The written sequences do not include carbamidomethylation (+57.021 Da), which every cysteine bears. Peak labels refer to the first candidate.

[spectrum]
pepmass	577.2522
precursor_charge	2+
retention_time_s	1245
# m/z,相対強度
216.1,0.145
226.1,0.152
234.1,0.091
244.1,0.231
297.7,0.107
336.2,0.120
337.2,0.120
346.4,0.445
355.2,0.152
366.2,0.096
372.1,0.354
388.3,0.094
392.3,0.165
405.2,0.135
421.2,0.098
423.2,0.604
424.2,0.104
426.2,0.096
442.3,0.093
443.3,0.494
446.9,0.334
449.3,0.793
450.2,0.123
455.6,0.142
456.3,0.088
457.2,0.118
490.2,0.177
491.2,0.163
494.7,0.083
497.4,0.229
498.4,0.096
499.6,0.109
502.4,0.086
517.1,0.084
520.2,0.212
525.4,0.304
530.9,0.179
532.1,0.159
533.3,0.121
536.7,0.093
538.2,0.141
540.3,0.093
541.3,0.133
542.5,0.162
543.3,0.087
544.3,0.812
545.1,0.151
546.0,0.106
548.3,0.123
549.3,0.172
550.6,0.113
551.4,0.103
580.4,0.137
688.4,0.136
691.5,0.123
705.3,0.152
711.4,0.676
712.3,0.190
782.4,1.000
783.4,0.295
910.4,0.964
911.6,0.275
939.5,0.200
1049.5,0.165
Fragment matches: y2 at 234.1 | y4 at 392.3 | y5 at 449.3 | y6 at 580.4 | y7 at 711.4 | y8 at 782.4 | y9 at 910.4 | b2 at 244.1 | b3 at 372.1 | b4 at 443.3 | b6 at 705.3 | y9-H2O²⁺ at 446.9 | b2-H2O at 226.1 | b3-NH3 at 355.2 | b4-NH3 at 426.2 | y5 M+1 at 450.2 | y7 M+1 at 712.3 | y8 M+1 at 783.4 | y9 M+1 at 911.6
Best match: NEQAMMGSASK
Posterior probability: 99%
Also possible: none in contention
Share of listed intensity explained: 47%
Cleavages seen: 7 of 10
Neutral mass: 1152.490 Da

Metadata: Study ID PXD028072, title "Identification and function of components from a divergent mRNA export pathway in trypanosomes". The analysed material came from Trypanosoma cruzi Dm28c. Conditions of this sample: strain: Dm28c; treatment: pull-down bait TceIF4AIII. The protease here was trypsin. Instrument for these spectra: LTQ Orbitrap XL ETD. Fragment masses are of low resolution, good to about 0.5 m/z.